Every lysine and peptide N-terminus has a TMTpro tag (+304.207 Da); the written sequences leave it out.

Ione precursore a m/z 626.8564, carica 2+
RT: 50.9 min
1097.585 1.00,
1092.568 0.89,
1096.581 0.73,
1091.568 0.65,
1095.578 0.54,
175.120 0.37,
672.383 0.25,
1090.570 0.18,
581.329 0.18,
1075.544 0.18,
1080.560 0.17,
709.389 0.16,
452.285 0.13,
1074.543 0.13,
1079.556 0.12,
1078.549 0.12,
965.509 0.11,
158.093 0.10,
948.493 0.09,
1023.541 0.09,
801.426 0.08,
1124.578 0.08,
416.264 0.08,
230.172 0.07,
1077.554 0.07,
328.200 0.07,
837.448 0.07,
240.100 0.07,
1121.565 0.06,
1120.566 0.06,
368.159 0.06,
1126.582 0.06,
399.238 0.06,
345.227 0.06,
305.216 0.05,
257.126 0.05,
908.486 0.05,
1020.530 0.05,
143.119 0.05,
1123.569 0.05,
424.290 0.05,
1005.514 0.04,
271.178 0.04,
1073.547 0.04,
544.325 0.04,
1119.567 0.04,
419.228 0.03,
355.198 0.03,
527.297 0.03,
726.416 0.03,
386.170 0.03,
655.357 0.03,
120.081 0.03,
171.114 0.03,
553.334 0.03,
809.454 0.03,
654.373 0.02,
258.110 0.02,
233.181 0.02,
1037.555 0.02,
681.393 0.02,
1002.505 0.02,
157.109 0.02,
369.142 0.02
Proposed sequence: FEQQAGLR
Confidence in the match: confident
PTMs: only the fixed ones
Formula: C49[13C]7H90N14[15N]2O16
Theoretical neutral mass: 1251.6896 Da
Cleavages seen: 7 of 7
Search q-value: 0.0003
Observed mass: 1251.698 Da
Assignments:
1097.585 1.00 unassigned,
1092.568 0.89 unassigned,
1096.581 0.73 unassigned,
1091.568 0.65 unassigned,
1095.578 0.54 unassigned,
175.120 0.37 y1,
672.383 0.25 y6,
1090.570 0.18 unassigned,
581.329 0.18 b2,
1075.544 0.18 unassigned,
1080.560 0.17 unassigned,
709.389 0.16 b3,
452.285 0.13 b1,
1074.543 0.13 unassigned,
1079.556 0.12 unassigned,
1078.549 0.12 unassigned,
965.509 0.11 b6,
158.093 0.10 y1-NH3,
948.493 0.09 unassigned,
1023.541 0.09 unassigned,
801.426 0.08 y7,
1124.578 0.08 unassigned,
416.264 0.08 y4,
230.172 0.07 unassigned,
1077.554 0.07 unassigned,
328.200 0.07 y3-NH3,
837.448 0.07 b4,
240.100 0.07 unassigned,
1121.565 0.06 unassigned,
1120.566 0.06 unassigned,
368.159 0.06 int(EQQ-H2O),
1126.582 0.06 unassigned,
399.238 0.06 y4-NH3,
345.227 0.06 y3,
305.216 0.05 intact tag,
257.126 0.05 int(QAG),
908.486 0.05 b5,
1020.530 0.05 unassigned,
143.119 0.05 unassigned,
1123.569 0.05 unassigned,
424.290 0.05 a1,
1005.514 0.04 unassigned,
271.178 0.04 y2-NH3,
1073.547 0.04 unassigned,
544.325 0.04 y5,
1119.567 0.04 unassigned,
419.228 0.03 unassigned,
355.198 0.03 unassigned,
527.297 0.03 y5-NH3,
726.416 0.03 unassigned,
386.170 0.03 int(EQQ),
655.357 0.03 y6-NH3,
120.081 0.03 immonium F,
171.114 0.03 unassigned,
553.334 0.03 a2,
809.454 0.03 a4,
654.373 0.02 unassigned,
258.110 0.02 unassigned,
233.181 0.02 unassigned,
1037.555 0.02 unassigned,
681.393 0.02 a3,
1002.505 0.02 unassigned,
157.109 0.02 y1-H2O,
369.142 0.02 unassigned

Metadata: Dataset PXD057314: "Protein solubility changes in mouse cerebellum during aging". Derived from Mus musculus. The study examines how protein solubility in mouse cerebellum changes with age, profiling soluble and insoluble (insolubilome) tissue fractions. Samples were pooled in one 18-plex TMT set, and each run is one basic pH reverse phase fraction of that pooled mix. Conditions of this sample: run type: fraction series; material: cerebellum; fraction: 64. Protease for the digest: trypsin. Data were collected with HCD fragmentation on Orbitrap Exploris 480.